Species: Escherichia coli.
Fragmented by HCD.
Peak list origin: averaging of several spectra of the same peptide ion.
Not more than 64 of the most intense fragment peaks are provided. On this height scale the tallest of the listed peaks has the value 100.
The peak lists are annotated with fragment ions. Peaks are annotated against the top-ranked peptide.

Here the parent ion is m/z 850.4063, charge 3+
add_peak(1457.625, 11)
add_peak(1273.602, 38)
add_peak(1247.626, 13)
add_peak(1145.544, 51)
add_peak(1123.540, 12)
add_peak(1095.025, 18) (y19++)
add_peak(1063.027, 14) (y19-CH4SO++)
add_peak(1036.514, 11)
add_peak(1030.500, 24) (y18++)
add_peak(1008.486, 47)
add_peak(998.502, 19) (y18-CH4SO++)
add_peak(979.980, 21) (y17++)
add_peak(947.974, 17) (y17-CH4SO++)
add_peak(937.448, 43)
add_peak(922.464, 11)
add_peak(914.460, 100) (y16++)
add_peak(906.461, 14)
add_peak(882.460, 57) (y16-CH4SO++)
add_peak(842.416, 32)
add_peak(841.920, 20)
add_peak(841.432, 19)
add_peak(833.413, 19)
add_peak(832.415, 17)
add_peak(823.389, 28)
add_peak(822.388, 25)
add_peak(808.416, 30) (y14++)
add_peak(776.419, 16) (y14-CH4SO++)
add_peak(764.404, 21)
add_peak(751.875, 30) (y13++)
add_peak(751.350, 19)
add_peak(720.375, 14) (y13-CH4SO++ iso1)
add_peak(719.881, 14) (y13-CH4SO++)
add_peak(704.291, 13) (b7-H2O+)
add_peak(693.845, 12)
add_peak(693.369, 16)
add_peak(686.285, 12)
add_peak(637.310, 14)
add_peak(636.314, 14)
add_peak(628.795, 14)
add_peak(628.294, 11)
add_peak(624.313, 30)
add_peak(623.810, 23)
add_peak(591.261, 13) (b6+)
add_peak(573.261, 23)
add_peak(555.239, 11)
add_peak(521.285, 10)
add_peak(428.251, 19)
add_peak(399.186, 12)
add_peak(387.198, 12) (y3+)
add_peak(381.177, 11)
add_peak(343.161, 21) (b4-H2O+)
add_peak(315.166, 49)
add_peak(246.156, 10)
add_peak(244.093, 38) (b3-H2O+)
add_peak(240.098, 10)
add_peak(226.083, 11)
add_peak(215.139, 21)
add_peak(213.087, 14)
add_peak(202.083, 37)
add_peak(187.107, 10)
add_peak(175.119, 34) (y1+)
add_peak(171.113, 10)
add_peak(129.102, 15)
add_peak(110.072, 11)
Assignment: SSSVETMPDLPLKVM[Oxidation]M[Oxidation]NVGNPDR
Chance of being right: 90%
PTMs: oxidation on M15 and oxidation on M16 | Theoretical neutral mass: 2548.1971 Da | Intensity explained: 36% | Backbone bonds with an ion: 8 of 22 | From protein: Phosphoenolpyruvate synthase (ppsA, P23538) | Residues: 473-495 | Order not fixed by the main ion series: S1-V4, P8-D9, P11-N20, P21-D22